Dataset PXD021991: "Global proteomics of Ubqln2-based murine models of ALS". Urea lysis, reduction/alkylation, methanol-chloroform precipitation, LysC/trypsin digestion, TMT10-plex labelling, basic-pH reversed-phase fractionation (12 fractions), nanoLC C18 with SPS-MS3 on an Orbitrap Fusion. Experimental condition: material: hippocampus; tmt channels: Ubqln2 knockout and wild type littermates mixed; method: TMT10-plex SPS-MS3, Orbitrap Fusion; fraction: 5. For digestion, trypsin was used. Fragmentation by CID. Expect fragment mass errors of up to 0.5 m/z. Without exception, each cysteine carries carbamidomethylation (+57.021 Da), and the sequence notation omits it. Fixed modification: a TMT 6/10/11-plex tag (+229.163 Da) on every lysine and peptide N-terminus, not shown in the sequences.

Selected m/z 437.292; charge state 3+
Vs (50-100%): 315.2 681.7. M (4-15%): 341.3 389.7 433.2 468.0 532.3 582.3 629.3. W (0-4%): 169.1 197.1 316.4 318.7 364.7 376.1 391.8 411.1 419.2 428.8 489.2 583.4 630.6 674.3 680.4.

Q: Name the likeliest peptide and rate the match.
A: IPAAVPVGK
ID confidence: confident
Could also be: none

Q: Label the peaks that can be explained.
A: a1 or y4 2+ (315.2) | b5 2+ (341.3) | y1 (376.1) | b6 2+ (389.7) | y2 (433.2) | b8 2+ (468.0) | y3 (532.3) | b4 (582.3) | b4 isotope (583.4) | y4 (629.3)

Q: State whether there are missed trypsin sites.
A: None present.

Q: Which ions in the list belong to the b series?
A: b4, b5, b6 and b8.